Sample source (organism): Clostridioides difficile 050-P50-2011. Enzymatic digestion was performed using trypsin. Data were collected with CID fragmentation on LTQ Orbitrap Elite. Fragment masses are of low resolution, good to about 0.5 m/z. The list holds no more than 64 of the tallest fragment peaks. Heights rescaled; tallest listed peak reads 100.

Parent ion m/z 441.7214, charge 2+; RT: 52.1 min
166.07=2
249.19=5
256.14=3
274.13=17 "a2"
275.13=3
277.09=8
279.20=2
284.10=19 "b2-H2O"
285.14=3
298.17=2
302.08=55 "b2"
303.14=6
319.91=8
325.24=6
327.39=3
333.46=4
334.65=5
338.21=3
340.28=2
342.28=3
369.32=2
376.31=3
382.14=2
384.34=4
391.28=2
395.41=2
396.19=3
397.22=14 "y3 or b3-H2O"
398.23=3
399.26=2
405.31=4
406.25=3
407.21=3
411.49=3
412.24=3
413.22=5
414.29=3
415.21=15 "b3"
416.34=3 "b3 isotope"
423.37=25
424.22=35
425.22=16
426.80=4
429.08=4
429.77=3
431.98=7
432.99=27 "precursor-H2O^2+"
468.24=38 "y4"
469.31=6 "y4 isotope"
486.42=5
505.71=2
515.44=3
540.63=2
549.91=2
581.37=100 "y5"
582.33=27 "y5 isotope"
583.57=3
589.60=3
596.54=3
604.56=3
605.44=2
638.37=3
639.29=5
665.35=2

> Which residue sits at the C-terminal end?
Lysine [K].

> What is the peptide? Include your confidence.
{"DWLASYK": "probable"}

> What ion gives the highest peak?
m/z 581.37, ion y5, the last 5 residues (LASYK), charge 1+.

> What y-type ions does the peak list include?
y4 and y5.

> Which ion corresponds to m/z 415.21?
m/z 415.21: b3, the first 3 residues (DWL), charge 1+.